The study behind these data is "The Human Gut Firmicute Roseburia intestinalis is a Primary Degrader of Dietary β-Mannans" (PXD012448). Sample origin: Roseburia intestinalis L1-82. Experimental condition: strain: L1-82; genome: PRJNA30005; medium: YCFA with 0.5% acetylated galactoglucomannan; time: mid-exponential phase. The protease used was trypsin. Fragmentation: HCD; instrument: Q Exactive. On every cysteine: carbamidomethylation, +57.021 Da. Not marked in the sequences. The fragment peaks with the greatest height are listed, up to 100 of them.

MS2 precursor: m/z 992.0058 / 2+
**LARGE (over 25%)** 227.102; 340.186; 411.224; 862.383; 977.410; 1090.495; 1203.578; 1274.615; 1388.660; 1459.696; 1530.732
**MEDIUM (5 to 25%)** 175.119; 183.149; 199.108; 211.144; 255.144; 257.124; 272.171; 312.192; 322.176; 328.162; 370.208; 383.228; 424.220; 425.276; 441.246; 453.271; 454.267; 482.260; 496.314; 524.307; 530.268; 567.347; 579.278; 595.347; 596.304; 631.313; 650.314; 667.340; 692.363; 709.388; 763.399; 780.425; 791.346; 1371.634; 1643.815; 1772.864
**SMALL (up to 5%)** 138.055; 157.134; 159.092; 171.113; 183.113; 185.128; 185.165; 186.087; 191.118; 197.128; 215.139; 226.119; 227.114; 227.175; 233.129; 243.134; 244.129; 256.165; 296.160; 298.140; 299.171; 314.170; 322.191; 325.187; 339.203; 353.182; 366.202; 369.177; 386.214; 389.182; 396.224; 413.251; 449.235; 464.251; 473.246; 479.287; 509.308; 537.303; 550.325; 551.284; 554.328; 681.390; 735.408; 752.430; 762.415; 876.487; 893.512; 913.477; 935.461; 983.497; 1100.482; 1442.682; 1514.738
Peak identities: 340.186 b3, 227.102 internal PE, 1090.495 y10, 862.383 y8, 1459.696 y14, 1203.578 y11, 1388.660 y13, 1530.732 y15, 411.224 internal PEIA, 977.410 y9, 1274.615 y12, 211.144 b2, 425.276 a4, 272.171 y2, 453.271 b4, 482.260 internal PEIAA, 183.149 a2, 496.314 a5, 312.192 a3, 199.108 internal PE-CO, 791.346 y7, 780.425 b8, 1643.815 y16, 524.307 b5, 763.399 b8-NH3, 709.388 b7, 175.119 y1, 567.347 a6, 257.124 internal AAN, 255.144 y2-NH3, 631.313 y6, 530.268 y5, 328.162 internal AANA, 595.347 b6, 1772.864 y17, 692.363 b7-NH3, 370.208 internal IAAN, 322.176 b3-H2O, 596.304 internal PEIAAN, 1371.634 y13-NH3, 243.134 internal EI, 215.139 internal EI-CO, 386.214 y3, 186.087 internal AN, 256.165 internal IAA, 752.430 a8, 299.171 internal NAI, 935.461 y18++, 762.415 b8-H2O, 296.160 internal EIA-H2O, 983.497 p-NH3++, 185.128 internal IA, 314.170 internal EIA, 227.175 internal IL, 893.512 b9, 473.246 y4, 681.390 a7, 876.487 b9-NH3, 157.134 internal IA-CO
Candidates:
  LPEIAANAILDACTGSNPR | almost certain, 99%
PTMs: only the fixed ones
Calculated mass: 1981.9891 Da
Intensity explained: 86%
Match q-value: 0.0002
Organism: Roseburia intestinalis
Observed mass: 1981.997 Da
Order not shown by the fragments: none